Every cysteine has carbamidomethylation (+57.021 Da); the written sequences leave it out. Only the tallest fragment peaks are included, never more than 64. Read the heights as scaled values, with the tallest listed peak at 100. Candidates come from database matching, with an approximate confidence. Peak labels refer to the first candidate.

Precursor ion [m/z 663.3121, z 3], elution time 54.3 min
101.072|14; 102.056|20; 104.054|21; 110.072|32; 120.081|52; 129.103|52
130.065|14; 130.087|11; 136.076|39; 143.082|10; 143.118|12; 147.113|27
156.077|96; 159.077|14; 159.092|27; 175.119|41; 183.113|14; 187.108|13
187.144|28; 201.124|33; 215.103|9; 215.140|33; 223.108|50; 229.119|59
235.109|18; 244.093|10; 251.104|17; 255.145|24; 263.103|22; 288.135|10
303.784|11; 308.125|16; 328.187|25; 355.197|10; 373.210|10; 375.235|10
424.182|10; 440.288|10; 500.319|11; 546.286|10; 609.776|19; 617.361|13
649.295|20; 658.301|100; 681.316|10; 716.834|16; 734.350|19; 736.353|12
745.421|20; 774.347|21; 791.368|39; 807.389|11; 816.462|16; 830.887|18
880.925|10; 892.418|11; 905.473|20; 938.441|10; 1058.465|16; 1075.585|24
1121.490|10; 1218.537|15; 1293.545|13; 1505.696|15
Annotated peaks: y1 +R (175.119), y4 +EIE (546.286), y6 +GM (734.350), y7 +G (791.368), y8 +T (892.418), y10 +DN (1121.490), y11 +P (1218.537), y11^2 (609.776), y12^2 +P (658.301), b2 +AS (159.077), b4 +IT (373.210), y7-NH3 (774.347), y12-H2O^2 (649.295), b4-H2O (355.197), int(NPPD) (424.182), immonium E (102.056), immonium M (104.054), immonium W (159.092)
Peptide: ASITWNPPDNTGGMEIER [99%]
Modifications: none | Monoisotopic mass: 1986.9105 Da | Share of listed intensity explained: 29% | Bond coverage: 10 of 17 | Observed mass: 1986.914 Da | Order not shown by the fragments: A1-S2, I3-T4, W5-N6, D9-N10, G13-M14, E15-E17

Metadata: The sample was sourced from Actinia fragacea. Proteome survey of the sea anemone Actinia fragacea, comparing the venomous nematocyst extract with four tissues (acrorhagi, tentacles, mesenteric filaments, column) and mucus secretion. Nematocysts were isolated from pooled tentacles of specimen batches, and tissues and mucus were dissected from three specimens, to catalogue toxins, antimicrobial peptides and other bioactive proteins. Sample conditions: extract: SDT buffer protein extract, trypsin digest. The proteins were cleaved with trypsin. Tandem mass spectra were obtained on Q Exactive HF by means of HCD fragmentation.